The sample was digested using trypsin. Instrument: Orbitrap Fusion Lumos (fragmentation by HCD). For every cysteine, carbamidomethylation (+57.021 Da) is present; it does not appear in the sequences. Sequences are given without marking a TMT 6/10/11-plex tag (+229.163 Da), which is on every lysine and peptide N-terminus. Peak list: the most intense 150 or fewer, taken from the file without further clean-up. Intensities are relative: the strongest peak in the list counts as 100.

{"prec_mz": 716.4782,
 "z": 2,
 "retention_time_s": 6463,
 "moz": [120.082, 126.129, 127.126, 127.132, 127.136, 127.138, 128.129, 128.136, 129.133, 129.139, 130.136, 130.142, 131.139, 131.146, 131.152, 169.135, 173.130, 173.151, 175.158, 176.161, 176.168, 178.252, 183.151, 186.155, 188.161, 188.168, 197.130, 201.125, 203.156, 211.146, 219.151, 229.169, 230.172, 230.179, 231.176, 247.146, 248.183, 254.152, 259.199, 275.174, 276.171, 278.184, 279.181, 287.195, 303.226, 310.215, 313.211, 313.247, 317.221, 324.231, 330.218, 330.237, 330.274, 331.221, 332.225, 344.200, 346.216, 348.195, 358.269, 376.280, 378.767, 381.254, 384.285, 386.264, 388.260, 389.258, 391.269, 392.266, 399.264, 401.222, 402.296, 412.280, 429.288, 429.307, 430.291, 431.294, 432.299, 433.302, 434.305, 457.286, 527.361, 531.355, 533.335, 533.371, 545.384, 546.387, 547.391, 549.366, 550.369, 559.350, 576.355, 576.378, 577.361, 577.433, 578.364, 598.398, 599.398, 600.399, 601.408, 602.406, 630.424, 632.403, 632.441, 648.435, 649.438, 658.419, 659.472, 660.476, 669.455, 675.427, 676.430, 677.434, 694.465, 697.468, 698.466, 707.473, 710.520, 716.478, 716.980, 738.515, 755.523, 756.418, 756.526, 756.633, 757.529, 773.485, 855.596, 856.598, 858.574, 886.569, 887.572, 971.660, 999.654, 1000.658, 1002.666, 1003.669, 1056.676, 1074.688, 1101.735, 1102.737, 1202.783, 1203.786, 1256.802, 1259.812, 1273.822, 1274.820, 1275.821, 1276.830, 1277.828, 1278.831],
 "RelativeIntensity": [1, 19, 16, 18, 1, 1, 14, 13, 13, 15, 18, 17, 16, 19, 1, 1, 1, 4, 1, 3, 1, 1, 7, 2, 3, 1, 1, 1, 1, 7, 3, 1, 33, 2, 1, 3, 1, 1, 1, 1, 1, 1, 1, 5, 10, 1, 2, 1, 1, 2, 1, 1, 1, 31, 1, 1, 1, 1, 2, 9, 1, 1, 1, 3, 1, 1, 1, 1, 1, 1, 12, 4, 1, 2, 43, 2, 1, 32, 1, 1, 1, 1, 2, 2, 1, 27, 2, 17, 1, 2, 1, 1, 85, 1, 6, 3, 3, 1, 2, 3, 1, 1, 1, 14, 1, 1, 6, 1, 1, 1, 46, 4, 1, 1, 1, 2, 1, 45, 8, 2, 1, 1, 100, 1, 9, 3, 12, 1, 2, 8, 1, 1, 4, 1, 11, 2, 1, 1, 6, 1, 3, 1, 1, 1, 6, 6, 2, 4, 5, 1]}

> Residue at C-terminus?
K = lysine.

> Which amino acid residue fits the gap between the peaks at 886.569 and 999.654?
A gap of 113.085 fits leucine or isoleucine (L/I), residue mass 113.084.

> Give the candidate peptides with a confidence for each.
{"TVFVPIIGK": "99%"}

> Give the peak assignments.
120.082 (imm(F)) | 126.129 (reporter) | 127.126 (reporter) | 127.132 (reporter) | 127.136 (reporter) | 127.138 (reporter) | 128.129 (reporter) | 128.136 (reporter) | 129.133 (reporter) | 129.139 (reporter) | 130.136 (reporter) | 130.142 (reporter) | 131.139 (reporter) | 131.146 (reporter) | 131.152 (reporter) | 169.135 (VP-CO internal) | 183.151 (PI-CO internal) | 197.130 (VP internal) | 211.146 (PI internal) | 219.151 (VF-CO internal) | 230.172 (tag ion) | 231.176 (tag ion isotope) | 247.146 (VF internal) | 303.226 (a1+) | 310.215 (VPI internal) | 324.231 (PII internal) | 330.237 (y4++) | 331.221 (b1+) | 332.225 (b1+ isotope) | 344.200 (FVP internal) | 346.216 (VFV internal) | 358.269 (y1-H2O+) | 376.280 (y1+) | 378.767 (y5++) | 381.254 (PIIG internal) | 402.296 (a2+) | 412.280 (b2-H2O+) | 430.291 (b2+) | 431.294 (b2+ isotope) | 432.299 (b2+ 2nd isotope) | 433.302 (y2+) | 434.305 (y2+ isotope) | 457.286 (FVPI internal) | 546.387 (y3+) | 547.391 (y3+ isotope) | 549.366 (a3+) | 550.369 (a3+ isotope) | 559.350 (b3-H2O+) | 577.361 (b3+) | 578.364 (b3+ isotope) | 648.435 (a4+) | 649.438 (a4+ isotope) | 658.419 (b4-H2O+) | 659.472 (y4+) | 660.476 (y4+ isotope) | 676.430 (b4+) | 677.434 (b4+ isotope) | 707.473 (p-H2O++) | 716.478 (p++) | 716.980 (p++ isotope) | 756.526 (y5+) | 757.529 (y5+ isotope) | 773.485 (b5+) | 855.596 (y6+) | 856.598 (y6+ isotope) | 858.574 (a6+) | 886.569 (b6+) | 887.572 (b6+ isotope) | 971.660 (a7+) | 999.654 (b7+) | 1000.658 (b7+ isotope) | 1002.666 (y7+) | 1003.669 (y7+ isotope) | 1056.676 (b8+) | 1101.735 (y8+) | 1102.737 (y8+ isotope)

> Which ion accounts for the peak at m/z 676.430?
What appears at m/z 676.430 is b4+, namely the first 4 residues (TVFV), charge 1+.